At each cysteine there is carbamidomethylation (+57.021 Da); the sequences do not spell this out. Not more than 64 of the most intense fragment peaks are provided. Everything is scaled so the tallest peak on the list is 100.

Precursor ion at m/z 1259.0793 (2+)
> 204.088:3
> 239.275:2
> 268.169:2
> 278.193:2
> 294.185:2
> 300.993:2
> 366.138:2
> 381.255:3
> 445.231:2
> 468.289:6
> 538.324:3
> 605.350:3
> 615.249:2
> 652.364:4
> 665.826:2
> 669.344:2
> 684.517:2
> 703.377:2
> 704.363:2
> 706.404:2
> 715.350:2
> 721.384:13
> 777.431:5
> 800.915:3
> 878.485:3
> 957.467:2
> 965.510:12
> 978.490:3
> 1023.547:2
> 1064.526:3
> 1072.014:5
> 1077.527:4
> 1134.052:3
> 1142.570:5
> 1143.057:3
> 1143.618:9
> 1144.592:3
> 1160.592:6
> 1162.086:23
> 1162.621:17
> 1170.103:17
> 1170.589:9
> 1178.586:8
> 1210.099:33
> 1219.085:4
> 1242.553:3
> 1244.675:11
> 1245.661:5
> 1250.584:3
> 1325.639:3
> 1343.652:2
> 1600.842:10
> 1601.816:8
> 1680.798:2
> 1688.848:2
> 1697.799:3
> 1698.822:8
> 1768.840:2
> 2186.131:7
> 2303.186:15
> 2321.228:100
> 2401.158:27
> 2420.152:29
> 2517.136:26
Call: YIK[Label:2H(4)]ENS[Phospho]PCVTPVS[Phospho]TATHSLSR[Label:13C(6)]
Assignment confidence: 75%
Lower-ranked matches: YIK[Label:2H(4)]ENS[Phospho]PCVT[Phospho]PVSTATHSLSR[Label:13C(6)], probability 20%
Too few site-determining ions to place the modification firmly.
From protein: Retinoblastoma-like protein 2 (RBL2, Q08999) | Residues: 408-428 | Species: Homo sapiens | Precursor neutral mass: 2516.144 Da
Marked peaks (top candidate):
mz,ion
268.169,y(2)
381.255,y(3)
468.289,y(4)
538.324,b(4)
605.350,y(5)
652.364,b(5)
706.404,y(6)
721.384,b(6)-H3PO4
777.431,y(7)
800.915,y(15)-H3PO4 2+
878.485,y(8)
978.490,b(8)-H3PO4
1072.014,y(19)-H3PO4 2+
1077.527,b(9)-H3PO4
1143.618,y(11)-H3PO4
1178.586,b(10)-H3PO4
1210.099,precursor-H3PO4 2+
1244.675,y(12)-H3PO4
1250.584,precursor-NH3 2+
1325.639,y(12)-NH3
1600.842,y(15)-H3PO4
1680.798,y(15)-H2O
1698.822,y(15)

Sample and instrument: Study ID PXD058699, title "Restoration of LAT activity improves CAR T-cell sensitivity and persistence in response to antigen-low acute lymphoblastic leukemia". The biological material was derived from Homo sapiens. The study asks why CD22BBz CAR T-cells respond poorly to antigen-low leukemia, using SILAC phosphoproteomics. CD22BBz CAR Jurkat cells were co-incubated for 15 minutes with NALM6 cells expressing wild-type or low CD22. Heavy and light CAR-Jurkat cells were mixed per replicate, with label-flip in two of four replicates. Proteolysis: trypsin. Measured on Q Exactive HF-X. Where isotope peaks gave a fragment's charge, it was converted to its singly charged m/z.